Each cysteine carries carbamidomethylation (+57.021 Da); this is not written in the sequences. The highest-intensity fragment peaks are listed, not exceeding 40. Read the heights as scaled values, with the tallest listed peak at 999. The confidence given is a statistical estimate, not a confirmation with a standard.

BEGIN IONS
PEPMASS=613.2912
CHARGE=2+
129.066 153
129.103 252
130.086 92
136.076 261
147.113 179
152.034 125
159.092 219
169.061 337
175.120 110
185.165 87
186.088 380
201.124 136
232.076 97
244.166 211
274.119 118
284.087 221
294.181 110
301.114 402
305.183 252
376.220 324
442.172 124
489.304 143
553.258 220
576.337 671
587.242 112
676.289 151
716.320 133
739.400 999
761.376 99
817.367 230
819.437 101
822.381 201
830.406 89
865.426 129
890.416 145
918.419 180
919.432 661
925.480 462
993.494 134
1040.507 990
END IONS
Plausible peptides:
#1 GQDWYSLAGTK [good, 90%]
Molecular formula: C55H80N14O18
Precursor error: -7.9 ppm
Matched intensity: 64%
Residues the ladder does not order: G1-Q2, G9-T10
Peak identities:
129.066	internal-AG
129.103	y1-18
130.086	y1-17
136.076	immonium Y
147.113	y1
159.092	immonium W
169.061	b2-17
186.088	b2
201.124	internal-SL
284.087	b3-17
301.114	b3
305.183	y3
376.220	y4
489.304	y5
576.337	y6
739.400	y7
925.480	y8
1040.507	y9

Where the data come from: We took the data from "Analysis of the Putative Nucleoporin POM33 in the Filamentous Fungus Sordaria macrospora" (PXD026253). The specimen is from Sordaria macrospora. The sample: material: mycelium; medium: biomalt maize medium (BMM), liquid; time: 3 days growth; extract: anti-TagRFP-T pulldown, in-gel tryptic digest. Digestion enzyme: trypsin. Instrument of acquisition: Q Exactive HF. Charge deconvolution was applied to those fragments whose charge was readable.